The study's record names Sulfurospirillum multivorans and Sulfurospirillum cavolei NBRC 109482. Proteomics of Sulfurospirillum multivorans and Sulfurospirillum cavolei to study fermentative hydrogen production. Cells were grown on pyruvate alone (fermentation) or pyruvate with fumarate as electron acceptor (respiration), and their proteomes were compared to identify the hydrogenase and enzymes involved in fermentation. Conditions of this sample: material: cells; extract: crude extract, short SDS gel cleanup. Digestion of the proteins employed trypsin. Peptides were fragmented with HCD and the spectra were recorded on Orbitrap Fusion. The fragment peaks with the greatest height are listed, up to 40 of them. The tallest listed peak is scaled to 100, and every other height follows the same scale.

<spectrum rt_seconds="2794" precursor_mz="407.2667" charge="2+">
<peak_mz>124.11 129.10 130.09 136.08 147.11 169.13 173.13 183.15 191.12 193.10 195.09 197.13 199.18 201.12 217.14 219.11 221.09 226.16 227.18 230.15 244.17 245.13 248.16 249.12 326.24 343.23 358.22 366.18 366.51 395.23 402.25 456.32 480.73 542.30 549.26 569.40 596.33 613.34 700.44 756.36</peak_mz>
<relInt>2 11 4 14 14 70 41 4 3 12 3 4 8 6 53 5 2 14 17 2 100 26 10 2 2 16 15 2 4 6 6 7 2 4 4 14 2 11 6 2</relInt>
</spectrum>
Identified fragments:
147.11	y(1)
244.17	y(2)
343.23	y(3)
456.32	y(4)
569.40	y(5)
700.44	y(6)
245.13	b(2)
358.22	b(3)
129.10	y(1)-H2O
130.09	y(1)-NH3
226.16	y(2)-H2O
217.14	a(2)
169.13	int VP-CO
197.13	int VP
199.18	int II-CO
227.18	int II
326.24	int IIV
Match: LMIIVPK (high)
Modified residues: none
Elemental formula: C39H72N8O8S
Precursor mass error: -0.7 ppm
Cleavages seen: 6 of 6
Organism: Sulfurospirillum multivorans
Measured neutral mass: 812.519 Da
Order not fixed by the main ion series: none